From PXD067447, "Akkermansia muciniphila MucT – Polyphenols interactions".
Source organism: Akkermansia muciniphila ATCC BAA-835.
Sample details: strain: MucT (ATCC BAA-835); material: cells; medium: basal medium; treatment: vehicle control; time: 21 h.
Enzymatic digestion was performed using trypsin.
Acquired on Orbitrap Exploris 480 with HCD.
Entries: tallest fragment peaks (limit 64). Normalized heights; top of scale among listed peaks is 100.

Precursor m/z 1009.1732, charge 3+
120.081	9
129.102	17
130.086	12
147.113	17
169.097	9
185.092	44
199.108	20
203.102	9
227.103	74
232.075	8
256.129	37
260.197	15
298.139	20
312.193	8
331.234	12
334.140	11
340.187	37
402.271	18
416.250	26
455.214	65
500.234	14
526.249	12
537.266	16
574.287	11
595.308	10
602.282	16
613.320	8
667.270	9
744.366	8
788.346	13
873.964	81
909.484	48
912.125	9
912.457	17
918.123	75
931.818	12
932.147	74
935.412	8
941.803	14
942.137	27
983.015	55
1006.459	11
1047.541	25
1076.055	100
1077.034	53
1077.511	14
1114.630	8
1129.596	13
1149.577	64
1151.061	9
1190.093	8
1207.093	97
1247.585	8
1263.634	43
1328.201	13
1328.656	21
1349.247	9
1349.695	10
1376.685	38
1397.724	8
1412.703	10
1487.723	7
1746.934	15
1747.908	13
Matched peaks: 147.113 [y1 +K] | 260.197 [y2 +L] | 331.234 [y3 +A] | 402.271 [y4 +A] | 1114.630 [y10] | 1746.934 [y16] | 873.964 [y16²⁺] | 909.484 [y17²⁺ +A] | 983.015 [y18²⁺ +F] | 1047.541 [y19²⁺ +E] | 1076.055 [y20²⁺ +G] | 1149.577 [y21²⁺ +F] | 1207.093 [y22²⁺ +D] | 1263.634 [y23²⁺ +I] | 1376.685 [y25²⁺ +PE] | 918.123 [y25³⁺] | 941.803 [y26³⁺ +A] | 203.102 [b2 +TT] | 500.234 [b5 +APE] | 613.320 [b6 +I] | 129.102 [y1-H2O] | 130.086 [y1-NH3] | 185.092 [b2-H2O] | 256.129 [b3-H2O] | 595.308 [b6-H2O] | 169.097 [internal AP] | 199.108 [internal PE-CO] | 227.103 [internal PE] | 298.139 [internal APE] | 334.140 [internal FGE] | 340.187 [internal PEI] | 455.214 [internal PEID] | 602.282 [internal PEIDF] | 120.081 [F immonium] | 942.137 [y26³⁺ 13C]
Top hit: TTAPEIDFGEFAPATYAEWREAAVAALK (high)
Modifications: none; Formula: C139H205N33O43; Theoretical neutral mass: 3024.4869 Da; Mass error: +3.6 ppm; Backbone bonds with an ion: 15 of 27; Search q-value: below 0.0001; Taxon: Akkermansia muciniphila; Order not fixed by the main ion series: P4-E5, P13-E18, W19-V24